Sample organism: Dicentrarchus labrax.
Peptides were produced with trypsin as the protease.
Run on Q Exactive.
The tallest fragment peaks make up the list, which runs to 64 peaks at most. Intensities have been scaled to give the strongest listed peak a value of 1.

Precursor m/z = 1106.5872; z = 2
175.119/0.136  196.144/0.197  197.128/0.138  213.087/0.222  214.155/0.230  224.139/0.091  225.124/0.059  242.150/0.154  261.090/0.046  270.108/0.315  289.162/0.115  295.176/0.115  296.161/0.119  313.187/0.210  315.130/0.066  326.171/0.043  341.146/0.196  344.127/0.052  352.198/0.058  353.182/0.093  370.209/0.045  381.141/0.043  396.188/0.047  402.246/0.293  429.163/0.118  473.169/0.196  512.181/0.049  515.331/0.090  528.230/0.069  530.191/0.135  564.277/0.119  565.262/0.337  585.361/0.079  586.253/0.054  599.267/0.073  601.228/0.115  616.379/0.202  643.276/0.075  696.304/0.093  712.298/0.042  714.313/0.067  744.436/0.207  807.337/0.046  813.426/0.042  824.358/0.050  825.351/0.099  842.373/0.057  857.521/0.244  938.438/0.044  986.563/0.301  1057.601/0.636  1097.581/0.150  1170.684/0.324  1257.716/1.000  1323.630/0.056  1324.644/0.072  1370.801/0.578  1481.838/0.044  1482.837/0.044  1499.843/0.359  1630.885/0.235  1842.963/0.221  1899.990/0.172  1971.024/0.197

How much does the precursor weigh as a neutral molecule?
Mass (neutral) 2211.160 Da, computed as (m/z − 1.00728) × 2.

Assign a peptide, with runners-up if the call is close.
QLAGPDMEISLAELQTILNR, firm, 99%

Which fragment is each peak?
- 1257.716: y11+
- 1057.601: y9+
- 1370.801: y12+
- 1499.843: y13+
- 565.262: b6-NH3+
- 1170.684: y10+
- 270.108: GPD internal
- 986.563: y8+
- 402.246: y3+
- 857.521: y7+
- 1630.885: y14+
- 214.155: a2+
- 213.087: PD internal
- 1842.963: y16+
- 313.187: b3+
- 744.436: y6+
- 616.379: y5+
- 1971.024: y18+
- 341.146: AGPD internal
- 473.169: PDME internal
- 1899.990: y17+
- 242.150: b2+
- 1097.581: precursor-H2O++
- 175.119: y1+
- 296.161: b3-NH3+
- 564.277: b6-H2O+
- 295.176: b3-H2O+
- 289.162: y2+
- 825.351: b8-NH3+
- 353.182: b4-NH3+
- 696.304: b7-NH3+
- 224.139: b2-H2O+
- 515.331: y4+
- 225.124: b2-NH3+
- 352.198: b4-H2O+
- 842.373: b8+
- 586.253: PDMEI internal
- 344.127: PDM internal
- 824.358: b8-H2O+
- 261.090: ME internal
- 370.209: b4+
- 1482.837: y13-H2O+ isotope
- 938.438: b9-NH3+
- 1481.838: y13-H2O+